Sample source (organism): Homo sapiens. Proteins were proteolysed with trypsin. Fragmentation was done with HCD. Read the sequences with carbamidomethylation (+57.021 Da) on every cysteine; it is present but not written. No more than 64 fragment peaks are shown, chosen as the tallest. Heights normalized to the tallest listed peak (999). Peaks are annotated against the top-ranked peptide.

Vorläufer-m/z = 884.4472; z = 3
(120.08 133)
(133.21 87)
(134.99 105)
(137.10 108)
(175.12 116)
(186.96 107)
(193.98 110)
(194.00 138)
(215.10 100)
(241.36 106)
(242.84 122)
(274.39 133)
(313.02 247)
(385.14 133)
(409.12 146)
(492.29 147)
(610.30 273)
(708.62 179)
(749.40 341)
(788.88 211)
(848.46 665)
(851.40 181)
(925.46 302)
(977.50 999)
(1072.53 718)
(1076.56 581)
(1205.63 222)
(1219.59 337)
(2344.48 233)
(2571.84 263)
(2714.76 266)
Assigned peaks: y1 +R at 175.12, y4 +GFL at 492.29, y6 +QE at 749.40, y7 +V at 848.46, y8 +E at 977.50, y9 +V at 1076.56, y10 +E at 1205.63, b8 at 925.46, b9 +F at 1072.53, b10 +F at 1219.59, b10++ at 610.30, imm F at 120.08
Peptide: [Gln->pyro-Glu]-QPFTHFLAFFLNEVEVQEGFLR, probable
Chemical formula: C128H179N29O33; Precursor error: -0.8 ppm; Share of listed intensity explained: 62%; Bonds covered: 10 of 21